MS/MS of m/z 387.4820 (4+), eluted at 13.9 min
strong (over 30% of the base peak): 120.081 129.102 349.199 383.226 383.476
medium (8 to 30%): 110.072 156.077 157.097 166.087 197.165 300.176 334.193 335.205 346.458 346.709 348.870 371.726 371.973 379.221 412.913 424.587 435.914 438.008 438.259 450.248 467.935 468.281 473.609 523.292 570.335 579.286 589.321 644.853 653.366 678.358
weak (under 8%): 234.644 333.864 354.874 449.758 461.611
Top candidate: KIKDQKKVERQF (prob. 99%)
Modified residues: none | Chemical formula: C69H119N21O19 | Explained intensity: 44% | Backbone bonds with an ion: 8 of 11 | Protein match: TBC1 domain family member 9B (TBC1D9B, Q66K14) | Taxon: Homo sapiens | Observed mass: 1545.899 Da | Stretches of unproven order: Q5-K7, R10-Q11
Ions assigned: Imm-F (120.08); y(1) (166.09); b(4)-NH3^2 (234.64); y(8)^3 (354.87); prec-NH3^4 (383.23); prec-NH3^4 M+1 (383.48); y(10)^3 (435.91); y(3) (450.25); b(4)-NH3 (468.28); y(11)^3 (473.61); y(8)-NH3^2 (523.29); y(4) (579.29); y(9)^2 (589.32); y(10)-NH3^2 (644.85); y(10)^2 (653.37); y(5) (678.36)

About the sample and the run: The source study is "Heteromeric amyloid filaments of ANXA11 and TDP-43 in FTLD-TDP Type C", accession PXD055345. Sample origin: Homo sapiens. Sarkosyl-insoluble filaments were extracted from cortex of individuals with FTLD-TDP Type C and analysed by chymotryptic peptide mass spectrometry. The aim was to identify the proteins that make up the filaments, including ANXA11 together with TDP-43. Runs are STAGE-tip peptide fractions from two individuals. Sample conditions: material: prefrontal cortex, sarkosyl-insoluble filament extract; clinical group: FTLD-TDP type C; extract: sarkosyl-insoluble, chymotrypsin digest; fraction: 3. Protease for the digest: chymotrypsin. Note that the data were acquired on Q Exactive Plus with HCD fragmentation.